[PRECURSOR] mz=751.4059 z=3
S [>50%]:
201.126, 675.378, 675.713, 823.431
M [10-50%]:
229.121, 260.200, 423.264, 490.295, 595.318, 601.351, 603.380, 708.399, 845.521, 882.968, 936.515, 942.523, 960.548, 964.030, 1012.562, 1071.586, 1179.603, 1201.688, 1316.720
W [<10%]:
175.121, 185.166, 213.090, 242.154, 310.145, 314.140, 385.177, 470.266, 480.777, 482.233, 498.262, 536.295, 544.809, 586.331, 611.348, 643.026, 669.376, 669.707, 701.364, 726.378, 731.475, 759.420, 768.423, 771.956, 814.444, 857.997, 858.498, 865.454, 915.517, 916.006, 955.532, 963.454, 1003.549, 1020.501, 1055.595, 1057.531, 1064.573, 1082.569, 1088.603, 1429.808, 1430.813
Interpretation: DLPPDTALLDLQN[Deamidated]NKITEIK
Reliability: 95%
PTMs: deamidation on N13
Share of listed intensity explained: 80%
Cleavages seen: 15 of 19
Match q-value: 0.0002
Precursor neutral mass: 2251.196 Da
Order not fixed by the main ion series: D1-L2, T6-A7, T17-E18, I19-K20
Peak annotations:
- 260.200: y2+
- 490.295: y4+
- 603.380: y5+
- 731.475: y6+
- 845.521: y7+
- 423.264: y7++
- 960.548: y8+
- 480.777: y8++
- 1088.603: y9+
- 544.809: y9++
- 1201.688: y10+
- 601.351: y10++
- 1316.720: y11+
- 1429.808: y12+
- 771.956: y13++
- 857.997: y15++
- 915.517: y16++
- 964.030: y17++
- 643.026: y17+++
- 1012.562: y18++
- 675.378: y18+++
- 229.121: b2+
- 823.431: b8+
- 936.515: b9+
- 1071.586: y9-NH3+
- 536.295: y9-NH3++
- 1003.549: y18-H2O++
- 201.126: a2+
- 213.090: internal-PD
- 242.154: internal-LQ
- 310.145: internal-PPD
- 314.140: internal-PDT
- 385.177: internal-PDTA
- 470.266: internal-LDLQ
- 482.233: internal-PPDTA
- 498.262: internal-PDTAL
- 595.318: internal-PPDTAL
- 611.348: internal-PDTALL
- 675.713: y18+++ isotope
- 858.498: y15++ isotope
- 1430.813: y12+ isotope

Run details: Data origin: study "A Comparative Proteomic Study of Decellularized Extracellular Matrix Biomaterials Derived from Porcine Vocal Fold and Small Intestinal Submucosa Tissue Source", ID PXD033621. This sample is of Sus scrofa origin. Sample details: material: small intestinal submucosa; treatment: decellularized (commercial). Enzyme used for proteolysis: trypsin. The instrument in this experiment was Orbitrap Fusion.